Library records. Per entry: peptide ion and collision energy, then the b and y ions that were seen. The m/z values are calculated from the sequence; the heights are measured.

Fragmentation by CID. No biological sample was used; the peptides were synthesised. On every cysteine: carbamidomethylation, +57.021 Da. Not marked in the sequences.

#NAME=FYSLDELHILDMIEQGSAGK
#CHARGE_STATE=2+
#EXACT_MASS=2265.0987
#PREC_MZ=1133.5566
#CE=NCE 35
mz & relative abundance & Ion \\
362.203 & 4 & y4 \\
398.171 & 3 & b3 \\
419.225 & 12 & y5 \\
511.255 & 3 & b4 \\
518.242 & 1 & y10^2 \\
547.283 & 16 & y6 \\
616.322 & 1 & b10^2 \\
626.282 & 5 & b5 \\
631.326 & 1 & y12^2 \\
676.326 & 26 & y7 \\
699.856 & 5 & y13^2 \\
739.355 & 4 & b12^2 \\
755.325 & 6 & b6 \\
756.398 & 7 & y14^2 \\
789.410 & 18 & y8 \\
820.919 & 6 & y15^2 \\
860.419 & 5 & b14^2 \\
868.409 & 12 & b7 \\
878.433 & 11 & y16^2 \\
920.451 & 80 & y9 \\
924.448 & 3 & b15^2 \\
934.975 & 11 & y17^2 \\
952.959 & 8 & b16^2 \\
978.491 & 49 & y18^2 \\
996.475 & 7 & b17^2 \\
1005.468 & 66 & b8 \\
1031.993 & 18 & b18^2 \\
1035.478 & 62 & y10 \\
1060.022 & 13 & y19^2 \\
1060.504 & 16 & b19^2 \\
1118.552 & 72 & b9 \\
1148.562 & 83 & y11 \\
1231.636 & 43 & b10 \\
1261.646 & 71 & y12 \\
1346.663 & 63 & b11 \\
1398.705 & 100 & y13 \\
1477.703 & 23 & b12 \\
1511.789 & 30 & y14 \\
1590.787 & 37 & b13 \\
1640.831 & 16 & y15 \\
1719.830 & 25 & b14 \\
1755.858 & 9 & y16 \\
1847.888 & 14 & b15 \\
1868.942 & 2 & y17 \\
1904.910 & 4 & b16 \\
1955.974 & 3 & y18 \\
1991.942 & 6 & b17 \\
//

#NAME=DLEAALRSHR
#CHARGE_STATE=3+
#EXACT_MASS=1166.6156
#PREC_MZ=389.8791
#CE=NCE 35
mz & relative abundance & Ion \\
175.119 & 1 & y1 \\
229.118 & 14 & b2 \\
278.159 & 1 & y4^2 \\
312.178 & 1 & y2 \\
334.701 & 2 & y5^2 \\
358.161 & 3 & b3 \\
370.220 & 8 & y6^2 \\
399.210 & 1 & y3 \\
405.738 & 35 & y7^2 \\
429.198 & 1 & b4 \\
470.260 & 100 & y8^2 \\
497.259 & 1 & b9^2 \\
500.235 & 1 & b5 \\
526.802 & 1 & y9^2 \\
613.319 & 1 & b6 \\
668.395 & 1 & y5 \\
769.420 & 1 & b7 \\
856.452 & 1 & b8 \\
//

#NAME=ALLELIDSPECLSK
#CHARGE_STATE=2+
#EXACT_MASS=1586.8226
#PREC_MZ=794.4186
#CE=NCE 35
mz & relative abundance & Ion \\
234.145 & 2 & y2 \\
298.213 & 3 & b3 \\
347.229 & 4 & y3 \\
427.255 & 10 & b4 \\
468.211 & 1 & y8^2 \\
507.260 & 9 & y4 \\
540.339 & 34 & b5 \\
581.295 & 5 & y10^2 \\
636.302 & 5 & y5 \\
645.816 & 3 & y11^2 \\
653.423 & 44 & b6 \\
702.358 & 9 & y12^2 \\
733.355 & 46 & y6 \\
758.900 & 6 & y13^2 \\
768.450 & 41 & b7 \\
820.387 & 64 & y7 \\
855.482 & 25 & b8 \\
935.414 & 100 & y8 \\
952.535 & 2 & b9 \\
1048.498 & 59 & y9 \\
1081.578 & 6 & b10 \\
1161.582 & 22 & y10 \\
1241.608 & 5 & b11 \\
1290.625 & 9 & y11 \\
1354.692 & 11 & b12 \\
1403.709 & 2 & y12 \\
1441.724 & 8 & b13 \\
1516.793 & 1 & y13 \\
//

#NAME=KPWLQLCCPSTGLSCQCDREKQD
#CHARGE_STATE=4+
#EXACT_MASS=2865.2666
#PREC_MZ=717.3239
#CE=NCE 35
mz & relative abundance & Ion \\
226.155 & 1 & b2 \\
260.124 & 1 & y4^2 \\
262.103 & 1 & y2 \\
263.163 & 1 & b4^2 \\
264.128 & 1 & y6^3 \\
317.471 & 1 & y7^3 \\
327.192 & 1 & b5^2 \\
338.175 & 1 & y5^2 \\
360.158 & 1 & y8^3 \\
383.734 & 2 & b6^2 \\
390.198 & 1 & y3 \\
412.234 & 1 & b3 \\
413.501 & 1 & y9^3 \\
442.512 & 1 & y10^3 \\
463.749 & 8 & b7^2 \\
475.703 & 1 & y7^2 \\
480.207 & 1 & y11^3 \\
499.214 & 1 & y12^3 \\
519.241 & 1 & y4 \\
525.318 & 5 & b4 \\
532.896 & 1 & y13^3 \\
539.733 & 1 & y8^2 \\
543.765 & 23 & b8^2 \\
561.907 & 1 & y14^3 \\
592.291 & 2 & b9^2 \\
619.748 & 1 & y9^2 \\
635.807 & 3 & b10^2 \\
647.601 & 17 & y16^3 \\
653.377 & 6 & b5 \\
663.264 & 5 & y10^2 \\
675.342 & 2 & y5 \\
686.331 & 5 & b11^2 \\
719.806 & 1 & y11^2 \\
738.640 & 3 & y18^3 \\
748.317 & 21 & y12^2 \\
766.461 & 7 & b6 \\
771.384 & 1 & b13^2 \\
781.326 & 3 & y19^3 \\
783.352 & 1 & b19^3 \\
798.841 & 18 & y13^2 \\
826.366 & 1 & b20^3 \\
842.357 & 8 & y14^2 \\
890.883 & 100 & y15^2 \\
911.750 & 1 & b22^3 \\
913.398 & 1 & y22^3 \\
926.492 & 7 & b7 \\
950.400 & 1 & y7 \\
970.898 & 24 & y16^2 \\
1050.914 & 5 & y17^2 \\
1078.458 & 1 & y8 \\
1086.522 & 9 & b8 \\
1096.473 & 1 & b18^2 \\
1107.456 & 1 & y18^2 \\
1171.485 & 1 & y19^2 \\
1174.524 & 1 & b19^2 \\
1228.027 & 1 & y20^2 \\
1238.489 & 1 & y9 \\
1239.045 & 1 & b20^2 \\
1270.607 & 1 & b10 \\
1325.521 & 1 & y10 \\
1371.655 & 1 & b11 \\
1428.676 & 1 & b12 \\
1596.674 & 1 & y13 \\
//

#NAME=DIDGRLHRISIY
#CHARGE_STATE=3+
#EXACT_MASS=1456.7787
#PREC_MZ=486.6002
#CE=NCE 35
mz & relative abundance & Ion \\
229.118 & 10 & b2 \\
279.138 & 1 & b5^2 \\
295.165 & 1 & y2 \\
326.195 & 1 & y5^2 \\
335.680 & 1 & b6^2 \\
344.145 & 2 & b3 \\
451.266 & 2 & y7^2 \\
495.281 & 1 & y4 \\
529.317 & 1 & y8^2 \\
538.802 & 1 & b9^2 \\
615.341 & 100 & y10^2 \\
638.860 & 59 & b11^2 \\
651.382 & 3 & y5 \\
670.352 & 1 & b6 \\
671.883 & 1 & y11^2 \\
788.441 & 1 & y6 \\
807.411 & 1 & b7 \\
901.525 & 1 & y7 \\
1163.628 & 1 & b10 \\
//

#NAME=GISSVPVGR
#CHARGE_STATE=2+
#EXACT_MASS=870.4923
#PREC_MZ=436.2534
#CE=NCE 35
mz & relative abundance & Ion \\
171.113 & 7 & b2 \\
175.119 & 1 & y1 \\
214.634 & 1 & y4^2 \\
232.140 & 1 & y2 \\
258.145 & 3 & b3 \\
264.169 & 1 & y5^2 \\
331.209 & 1 & y3 \\
345.177 & 2 & b4 \\
351.201 & 8 & y7^2 \\
407.743 & 1 & y8^2 \\
428.262 & 100 & y4 \\
444.245 & 29 & b5 \\
527.330 & 6 & y5 \\
541.298 & 1 & b6 \\
614.362 & 7 & y6 \\
640.366 & 1 & b7 \\
697.388 & 1 & b8 \\
701.394 & 29 & y7 \\
//

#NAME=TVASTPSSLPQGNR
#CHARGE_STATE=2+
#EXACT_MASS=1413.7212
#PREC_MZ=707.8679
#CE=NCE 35
mz & relative abundance & Ion \\
201.123 & 1 & b2 \\
272.160 & 5 & b3 \\
289.162 & 1 & y2 \\
346.183 & 3 & y3 \\
359.193 & 2 & b4 \\
386.209 & 1 & y7^2 \\
429.725 & 1 & y8^2 \\
460.240 & 8 & b5 \\
474.242 & 1 & y4 \\
478.251 & 11 & y9^2 \\
528.775 & 5 & y10^2 \\
557.293 & 2 & b6 \\
571.295 & 50 & y5 \\
572.291 & 14 & y11^2 \\
607.810 & 31 & y12^2 \\
644.325 & 10 & b7 \\
657.344 & 2 & y13^2 \\
684.379 & 8 & y6 \\
731.357 & 2 & b8 \\
771.411 & 5 & y7 \\
844.441 & 14 & b9 \\
858.443 & 3 & y8 \\
941.494 & 3 & b10 \\
955.496 & 100 & y9 \\
1056.543 & 6 & y10 \\
1069.552 & 2 & b11 \\
1126.574 & 2 & b12 \\
1143.575 & 8 & y11 \\
1214.612 & 4 & y12 \\
1240.617 & 3 & b13 \\
//

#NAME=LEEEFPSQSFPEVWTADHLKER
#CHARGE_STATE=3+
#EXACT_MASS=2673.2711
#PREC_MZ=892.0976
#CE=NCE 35
mz & relative abundance & Ion \\
273.174 & 1 & y4^2 \\
304.162 & 1 & y2 \\
341.703 & 1 & y5^2 \\
372.177 & 2 & b3 \\
399.217 & 1 & y6^2 \\
432.257 & 1 & y3 \\
485.259 & 1 & y8^2 \\
501.219 & 3 & b4 \\
545.341 & 1 & y4 \\
578.299 & 1 & y9^2 \\
627.833 & 1 & y10^2 \\
648.288 & 6 & b5 \\
682.399 & 1 & y5 \\
692.354 & 1 & y11^2 \\
740.881 & 3 & y12^2 \\
745.340 & 1 & b6 \\
797.426 & 1 & y6 \\
814.415 & 3 & y13^2 \\
832.372 & 1 & b7 \\
857.931 & 5 & y14^2 \\
868.464 & 1 & y7 \\
921.960 & 1 & y15^2 \\
960.431 & 1 & b8 \\
965.476 & 4 & y16^2 \\
969.511 & 1 & y8 \\
1014.003 & 100 & y17^2 \\
1047.463 & 1 & b9 \\
1065.476 & 1 & b18^2 \\
1087.537 & 22 & y18^2 \\
1122.018 & 1 & b19^2 \\
1152.058 & 8 & y19^2 \\
1155.591 & 1 & y9 \\
1186.066 & 1 & b20^2 \\
1194.531 & 1 & b10 \\
1216.579 & 10 & y20^2 \\
1250.587 & 1 & b21^2 \\
1254.659 & 1 & y10 \\
1291.584 & 1 & b11 \\
1383.702 & 1 & y11 \\
1420.627 & 1 & b12 \\
1480.754 & 1 & y12 \\
1519.695 & 1 & b13 \\
1705.774 & 1 & b14 \\
1806.822 & 1 & b15 \\
1992.886 & 1 & b17 \\
//

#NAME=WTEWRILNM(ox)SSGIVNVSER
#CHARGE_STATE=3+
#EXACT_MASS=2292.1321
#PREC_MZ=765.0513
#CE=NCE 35
mz & relative abundance & Ion \\
288.134 & 3 & b2 \\
304.162 & 4 & y2 \\
352.190 & 1 & y6^2 \\
380.182 & 1 & b5^2 \\
391.194 & 18 & y3 \\
408.732 & 2 & y7^2 \\
417.177 & 3 & b3 \\
437.243 & 3 & y8^2 \\
480.759 & 3 & y9^2 \\
490.262 & 9 & y4 \\
493.266 & 3 & b7^2 \\
524.275 & 2 & y10^2 \\
550.288 & 2 & b8^2 \\
597.793 & 4 & y11^2 \\
603.256 & 3 & b4 \\
604.305 & 50 & y5 \\
623.805 & 12 & b9^2 \\
654.814 & 19 & y12^2 \\
667.322 & 16 & b10^2 \\
703.373 & 100 & y6 \\
710.838 & 36 & b11^2 \\
711.356 & 36 & y13^2 \\
739.348 & 27 & b12^2 \\
759.357 & 6 & b5 \\
816.457 & 15 & y7 \\
845.424 & 50 & b14^2 \\
845.949 & 50 & y15^2 \\
872.441 & 9 & b6 \\
873.479 & 51 & y8 \\
938.989 & 10 & y16^2 \\
960.511 & 14 & y9 \\
985.525 & 20 & b7 \\
995.496 & 14 & b17^2 \\
1003.510 & 35 & y17^2 \\
1047.543 & 16 & y10 \\
1054.034 & 9 & y18^2 \\
1060.017 & 9 & b18^2 \\
1099.568 & 7 & b8 \\
1194.578 & 1 & y11 \\
1246.604 & 4 & b9 \\
1308.621 & 1 & y12 \\
1333.636 & 1 & b10 \\
1420.668 & 1 & b11 \\
1421.705 & 1 & y13 \\
1477.689 & 2 & b12 \\
1534.789 & 1 & y14 \\
1590.773 & 1 & b13 \\
1689.842 & 1 & b14 \\
//

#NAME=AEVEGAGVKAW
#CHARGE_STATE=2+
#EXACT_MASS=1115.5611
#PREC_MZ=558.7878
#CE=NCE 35
mz & relative abundance & Ion \\
201.087 & 26 & b2 \\
205.097 & 40 & y1 \\
276.134 & 42 & y2 \\
300.155 & 21 & b3 \\
316.182 & 1 & y6^2 \\
344.692 & 1 & y7^2 \\
404.229 & 100 & y3 \\
421.224 & 1 & b9^2 \\
429.198 & 33 & b4 \\
456.743 & 8 & b10^2 \\
458.748 & 47 & y9^2 \\
486.219 & 10 & b5 \\
503.298 & 18 & y4 \\
523.269 & 4 & y10^2 \\
614.278 & 12 & b7 \\
631.356 & 20 & y6 \\
688.378 & 75 & y7 \\
713.346 & 83 & b8 \\
817.420 & 42 & y8 \\
841.441 & 37 & b9 \\
912.479 & 92 & b10 \\
916.489 & 31 & y9 \\
1045.531 & 1 & y10 \\
//

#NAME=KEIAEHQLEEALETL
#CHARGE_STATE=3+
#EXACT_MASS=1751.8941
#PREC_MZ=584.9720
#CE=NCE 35
mz & relative abundance & Ion \\
186.118 & 1 & b3^2 \\
233.150 & 10 & y2 \\
258.145 & 1 & b2 \\
286.158 & 1 & b5^2 \\
354.687 & 1 & b6^2 \\
362.192 & 2 & y3 \\
371.229 & 1 & b3 \\
418.717 & 5 & b7^2 \\
442.266 & 1 & b4 \\
475.259 & 4 & b8^2 \\
475.276 & 4 & y4 \\
539.780 & 3 & b9^2 \\
546.313 & 2 & y5 \\
571.309 & 1 & b5 \\
591.804 & 1 & y10^2 \\
604.301 & 3 & b10^2 \\
639.820 & 9 & b11^2 \\
656.325 & 1 & y11^2 \\
675.356 & 1 & y6 \\
691.844 & 1 & y12^2 \\
696.362 & 39 & b12^2 \\
708.367 & 2 & b6 \\
760.883 & 50 & b13^2 \\
804.399 & 9 & y7 \\
811.407 & 100 & b14^2 \\
836.426 & 1 & b7 \\
917.483 & 1 & y8 \\
949.510 & 1 & b8 \\
1045.541 & 1 & y9 \\
1078.553 & 1 & b9 \\
1207.595 & 1 & b10 \\
1278.632 & 1 & b11 \\
//